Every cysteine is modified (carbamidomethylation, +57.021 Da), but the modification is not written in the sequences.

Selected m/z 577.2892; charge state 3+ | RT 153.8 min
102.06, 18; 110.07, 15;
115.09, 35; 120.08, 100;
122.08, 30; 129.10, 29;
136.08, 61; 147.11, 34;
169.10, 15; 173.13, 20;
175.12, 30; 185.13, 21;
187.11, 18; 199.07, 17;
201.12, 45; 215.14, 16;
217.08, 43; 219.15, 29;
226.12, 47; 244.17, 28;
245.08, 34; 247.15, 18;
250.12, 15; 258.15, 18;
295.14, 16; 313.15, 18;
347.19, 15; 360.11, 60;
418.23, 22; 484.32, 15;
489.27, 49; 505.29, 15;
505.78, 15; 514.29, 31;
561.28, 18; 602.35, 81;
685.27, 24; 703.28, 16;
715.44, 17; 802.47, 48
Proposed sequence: N[+0.9840]EDITEPQSILAAAEK
Confidence in the match: high
Modified residues: deamidation on N1
Calculated monoisotopic mass: 1728.8418 Da
Matched intensity: 63%
Bond coverage: 10 of 15
Source protein: Glutathione S-transferase kappa 1 (GSTK1, Q9Y2Q3)
Protein's organism: Homo sapiens
Measured neutral mass: 1728.846 Da
Order not shown by the fragments: N1-E2, I4-E6, P7-Q8, A14-E15
Identified fragments: 102.06 -> imm(E) | 129.10 -> y1-H2O | 147.11 -> y1 | 173.13 -> int. SI-CO | 185.13 -> int. LA | 201.12 -> int. SI | 215.14 -> int. IT | 217.08 -> a2 | 226.12 -> int. PQ | 245.08 -> b2 | 258.15 -> y2-H2O | 295.14 -> int. PQS-H2O | 313.15 -> int. PQS | 347.19 -> y3 | 360.11 -> b3 | 418.23 -> y4 | 489.27 -> y5 | 505.29 -> y10-H2O^2 | 505.78 -> y10-NH3^2 | 514.29 -> y10^2 | 602.35 -> y6 | 685.27 -> b6-H2O | 703.28 -> b6 | 715.44 -> y7 | 802.47 -> y8

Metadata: Source species: Homo sapiens. Recorded for this sample: method: Q Exactive, LC-MS/MS. The proteins underwent trypsin digestion. Fragmentation | HCD.